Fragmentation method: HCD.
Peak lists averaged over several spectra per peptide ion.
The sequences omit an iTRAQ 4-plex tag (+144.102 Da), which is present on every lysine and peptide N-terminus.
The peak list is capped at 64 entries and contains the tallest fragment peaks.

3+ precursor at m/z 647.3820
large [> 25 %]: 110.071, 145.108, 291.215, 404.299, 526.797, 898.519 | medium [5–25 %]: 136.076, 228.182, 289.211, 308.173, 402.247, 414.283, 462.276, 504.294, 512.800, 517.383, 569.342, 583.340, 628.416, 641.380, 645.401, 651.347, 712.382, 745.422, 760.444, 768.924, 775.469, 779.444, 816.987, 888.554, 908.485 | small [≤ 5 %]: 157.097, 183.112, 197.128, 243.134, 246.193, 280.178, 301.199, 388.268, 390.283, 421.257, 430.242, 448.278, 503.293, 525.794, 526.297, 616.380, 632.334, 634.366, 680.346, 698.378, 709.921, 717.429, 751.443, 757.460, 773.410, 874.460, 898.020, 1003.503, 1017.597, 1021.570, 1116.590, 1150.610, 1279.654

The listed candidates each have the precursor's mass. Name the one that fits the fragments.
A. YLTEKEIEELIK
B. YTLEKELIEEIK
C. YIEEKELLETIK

It is A, YLTEKEIEELIK.

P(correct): 0.99
Ions assigned:
* 136.08 = imm Y
* 145.11 = intact tag
* 243.13 = EI internal
* 280.18 = a1
* 291.22 = y1
* 308.17 = b1
* 402.25 = EK internal
* 404.30 = y2
* 421.26 = b2
* 462.28 = b5^2
* 503.29 = TEK internal
* 504.29 = b3-H2O
* 517.38 = y3
* 526.80 = b6^2
* 583.34 = b7^2
* 616.38 = LTEK internal
* 628.42 = y4-H2O
* 632.33 = TEKE internal
* 641.38 = parent-H2O^3
* 645.40 = y8^2
* 651.35 = b4
* 709.92 = y9^2
* 712.38 = b9^2
* 751.44 = y10-H2O^2
* 757.46 = y5-H2O
* 760.44 = y10^2
* 768.92 = b10^2
* 775.47 = y5
* 816.99 = y11^2
* 888.55 = y6
* 1017.60 = y7